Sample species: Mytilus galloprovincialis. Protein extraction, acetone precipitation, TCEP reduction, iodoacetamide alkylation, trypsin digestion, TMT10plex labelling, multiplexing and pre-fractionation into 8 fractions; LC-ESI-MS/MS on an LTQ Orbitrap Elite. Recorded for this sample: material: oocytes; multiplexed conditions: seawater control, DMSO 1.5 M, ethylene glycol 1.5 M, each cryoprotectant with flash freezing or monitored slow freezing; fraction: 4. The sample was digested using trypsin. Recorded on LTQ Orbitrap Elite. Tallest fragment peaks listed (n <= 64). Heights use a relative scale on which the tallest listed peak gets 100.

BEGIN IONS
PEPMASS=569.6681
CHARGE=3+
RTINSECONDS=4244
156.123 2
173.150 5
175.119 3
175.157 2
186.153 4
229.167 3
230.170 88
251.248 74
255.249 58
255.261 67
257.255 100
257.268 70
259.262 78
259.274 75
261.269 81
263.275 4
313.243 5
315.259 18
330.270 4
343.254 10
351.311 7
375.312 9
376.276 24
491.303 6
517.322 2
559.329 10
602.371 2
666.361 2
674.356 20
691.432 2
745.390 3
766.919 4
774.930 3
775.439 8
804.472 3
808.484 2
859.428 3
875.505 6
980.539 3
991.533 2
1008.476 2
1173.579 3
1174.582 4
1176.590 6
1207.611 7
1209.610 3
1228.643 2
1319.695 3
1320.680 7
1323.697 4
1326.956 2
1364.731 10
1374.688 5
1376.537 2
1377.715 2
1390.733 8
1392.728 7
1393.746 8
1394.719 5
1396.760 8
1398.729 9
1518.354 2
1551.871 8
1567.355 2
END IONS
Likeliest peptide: [+229.1629]-ITDDANK[+229.1629]DK[+229.1629]
Reliability: 90%
Next best: nothing close
Formula: C65[13C]12H130N15[15N]3O24
Bond coverage: 7 of 8
Source protein: Solute carrier family 44 (Choline transporter-like protein), member 1 (MGAL_10B025037, A0A8B6HK85)
Protein's organism: Mytilus galloprovincialis
Peak identities: 230.170: cleaved tag | 315.259: a1+ | 343.254: b1+ | 376.276: y1+ | 491.303: y2+ | 517.322: y5++ | 559.329: b3+ | 666.361: b8++ | 674.356: b4+ | 745.390: b5+ | 859.428: b6+ | 1364.731: y8+